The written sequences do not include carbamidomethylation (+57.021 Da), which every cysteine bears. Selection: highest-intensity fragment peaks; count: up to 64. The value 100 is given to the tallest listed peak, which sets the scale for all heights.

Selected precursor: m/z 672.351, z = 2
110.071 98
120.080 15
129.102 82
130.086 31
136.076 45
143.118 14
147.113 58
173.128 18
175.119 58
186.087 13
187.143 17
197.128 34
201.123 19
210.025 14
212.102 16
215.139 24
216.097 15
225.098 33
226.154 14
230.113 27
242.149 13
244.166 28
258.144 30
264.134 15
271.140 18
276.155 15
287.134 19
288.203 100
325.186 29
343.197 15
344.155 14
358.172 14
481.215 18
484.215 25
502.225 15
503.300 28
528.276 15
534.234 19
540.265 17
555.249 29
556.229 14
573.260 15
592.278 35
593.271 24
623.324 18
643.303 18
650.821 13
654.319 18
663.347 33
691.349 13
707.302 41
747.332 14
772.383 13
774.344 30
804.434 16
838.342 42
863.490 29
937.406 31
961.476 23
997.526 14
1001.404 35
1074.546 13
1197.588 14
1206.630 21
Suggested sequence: HSQQPLITYEK
Match confidence: 0.99
PTMs: none
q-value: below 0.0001
Taxon: Mus musculus
Stretches of unproven order: P5-L6, T8-Y9
Explained peaks:
110.071 98 Imm-H
120.080 15 ?
129.102 82 y1-H2O
130.086 31 y1-NH3
136.076 45 Imm-Y
143.118 14 ?
147.113 58 y1
173.128 18 ?
175.119 58 ?
186.087 13 ?
187.143 17 ?
197.128 34 ?
201.123 19 ?
210.025 14 ?
212.102 16 ?
215.139 24 ?
216.097 15 ?
225.098 33 b2
226.154 14 ?
230.113 27 ?
242.149 13 ?
244.166 28 ?
258.144 30 y2-H2O
264.134 15 ?
271.140 18 ?
276.155 15 y2
287.134 19 ?
288.203 100 ?
325.186 29 ?
343.197 15 ?
344.155 14 internal-SQQ
358.172 14 ?
481.215 18 b4
484.215 25 ?
502.225 15 ?
503.300 28 ?
528.276 15 ?
534.234 19 ?
540.265 17 y4
555.249 29 ?
556.229 14 ?
573.260 15 ?
592.278 35 ?
593.271 24 ?
623.324 18 ?
643.303 18 ?
650.821 13 ?
654.319 18 ?
663.347 33 prec-H2O++
691.349 13 b6
707.302 41 ?
747.332 14 ?
772.383 13 ?
774.344 30 ?
804.434 16 b7
838.342 42 ?
863.490 29 y7
937.406 31 ?
961.476 23 ?
997.526 14 ?
1001.404 35 ?
1074.546 13 ?
1197.588 14 b10
1206.630 21 y10
Probably co-isolated: LTQYMDGSGM[+15.9949]PK (2+, m/z 672.30): 215.139 is b2 | 244.166 is y2 | 343.197 is b3 | 592.278 is y6 | 707.302 is y7 | 838.342 is y8 | 1001.404 is y9

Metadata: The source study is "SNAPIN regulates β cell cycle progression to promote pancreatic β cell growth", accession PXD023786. Sample species: Mus musculus. Sample conditions: strain: Min6; material: pancreatic beta cell line cells; treatment: anti-Flag pull-down; extract: Flag immunoprecipitation eluate. The proteins underwent trypsin digestion. The instrument in this experiment was Orbitrap Fusion Lumos; ions were fragmented by HCD.